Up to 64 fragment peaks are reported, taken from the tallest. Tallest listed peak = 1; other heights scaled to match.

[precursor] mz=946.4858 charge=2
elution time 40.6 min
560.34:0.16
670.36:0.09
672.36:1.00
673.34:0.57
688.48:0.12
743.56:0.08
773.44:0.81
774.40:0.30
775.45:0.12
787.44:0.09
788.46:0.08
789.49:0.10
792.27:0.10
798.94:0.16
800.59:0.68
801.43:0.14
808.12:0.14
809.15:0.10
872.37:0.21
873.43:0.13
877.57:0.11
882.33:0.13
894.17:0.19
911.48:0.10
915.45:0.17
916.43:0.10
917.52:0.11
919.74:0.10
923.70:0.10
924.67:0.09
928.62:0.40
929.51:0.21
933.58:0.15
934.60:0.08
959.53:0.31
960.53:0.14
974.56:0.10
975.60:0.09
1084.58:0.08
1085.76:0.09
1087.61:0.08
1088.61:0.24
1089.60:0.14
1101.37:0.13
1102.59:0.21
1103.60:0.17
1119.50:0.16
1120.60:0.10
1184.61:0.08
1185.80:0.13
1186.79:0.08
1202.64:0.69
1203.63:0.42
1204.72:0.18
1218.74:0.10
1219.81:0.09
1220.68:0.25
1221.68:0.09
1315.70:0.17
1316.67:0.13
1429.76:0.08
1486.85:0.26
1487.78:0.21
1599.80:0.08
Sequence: none found
Measured neutral mass: 1890.957 Da

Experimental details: Sample species: Homo sapiens. Sample details: strain: HEK293T; material: cells; treatment: bait: MALAT1-targeting guide RNA; method: CARPID proximity labelling, LC-MS/MS. Protease used: trypsin. Fragment tolerance: 0.5 m/z.